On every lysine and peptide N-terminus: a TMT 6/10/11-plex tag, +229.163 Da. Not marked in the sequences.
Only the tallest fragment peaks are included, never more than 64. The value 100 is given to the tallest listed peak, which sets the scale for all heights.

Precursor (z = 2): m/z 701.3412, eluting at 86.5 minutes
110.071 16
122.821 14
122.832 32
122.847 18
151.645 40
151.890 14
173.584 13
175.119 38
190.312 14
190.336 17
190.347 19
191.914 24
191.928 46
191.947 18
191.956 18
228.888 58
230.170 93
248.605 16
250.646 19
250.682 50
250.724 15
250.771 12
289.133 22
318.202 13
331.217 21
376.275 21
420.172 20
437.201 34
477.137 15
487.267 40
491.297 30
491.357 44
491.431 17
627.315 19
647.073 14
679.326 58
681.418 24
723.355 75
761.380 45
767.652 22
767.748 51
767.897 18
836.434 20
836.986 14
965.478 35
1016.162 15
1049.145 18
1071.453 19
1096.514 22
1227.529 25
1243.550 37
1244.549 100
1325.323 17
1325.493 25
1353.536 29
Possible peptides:
1. TNYDIEMMR	almost certain, 99%
Modified residues: only the fixed ones | Formula: C56[13C]4H97N14[15N]O19S2 | Calculated monoisotopic mass: 1400.6631 Da | Error: +3.4 ppm | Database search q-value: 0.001 | Taxon: Lacticaseibacillus rhamnosus | Neutral mass: 1400.668 Da | Order not fixed by the main ion series: N2-D4
Fragment ions: 175.119 y1 +R, 437.201 y3 +MM, 679.326 y5 +IE, 1071.453 y8 +NYD, 331.217 b1 +T, 723.355 b4 +NYD, 836.434 b5 +I, 965.478 b6 +E, 1096.514 b7 +M, 289.133 y2-NH3, 420.172 y3-NH3, 230.170 tag ion

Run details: The analysed material came from Lacticaseibacillus rhamnosus. Conditions of this sample: strain: BS-Pro-8 (KCTC 15876BP); material: bacterial vesicles (extracellular vesicles and cell-derived vesicles, pooled); method: TMT 6-plex, nano-LC C18, Orbitrap Exploris 480; tmt channels: extracellular vesicles and cell-derived vesicles. The protease used was trypsin. How were the ions fragmented? By HCD.